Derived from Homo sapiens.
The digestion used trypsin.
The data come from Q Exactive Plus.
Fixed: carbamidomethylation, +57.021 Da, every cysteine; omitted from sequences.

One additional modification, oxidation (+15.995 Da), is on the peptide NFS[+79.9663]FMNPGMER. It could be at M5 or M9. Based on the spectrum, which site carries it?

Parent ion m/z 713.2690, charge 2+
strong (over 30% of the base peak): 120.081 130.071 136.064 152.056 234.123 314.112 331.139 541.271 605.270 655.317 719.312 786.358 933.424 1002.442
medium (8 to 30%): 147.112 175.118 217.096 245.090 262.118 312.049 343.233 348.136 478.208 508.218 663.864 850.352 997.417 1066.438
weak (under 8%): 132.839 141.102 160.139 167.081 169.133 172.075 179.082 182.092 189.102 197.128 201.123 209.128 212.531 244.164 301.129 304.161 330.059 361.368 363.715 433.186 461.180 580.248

Putting the modification on M9 matches y4 at 508.218, y5 at 605.270 and y6 at 719.312; putting it on M5 does not. The site is M9: NFS[+79.9663]FMNPGM[+15.9949]ER.

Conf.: secure, 99%
What each peak is:
y1 175.118
y2 304.161
y4 508.218
y5 605.270
y6 719.312
y7 850.352
y8 997.417
b2 262.118
y3-H2O 433.186
y5-CH4SO 541.271
y6-CH4SO 655.317
y7-CH4SO 786.358
y8-CH4SO 933.424
y9-H3PO4 1066.438
b2-NH3 245.090
b3-H3PO4 331.139
b4-H3PO4 478.208
a2 234.123
F immonium 120.081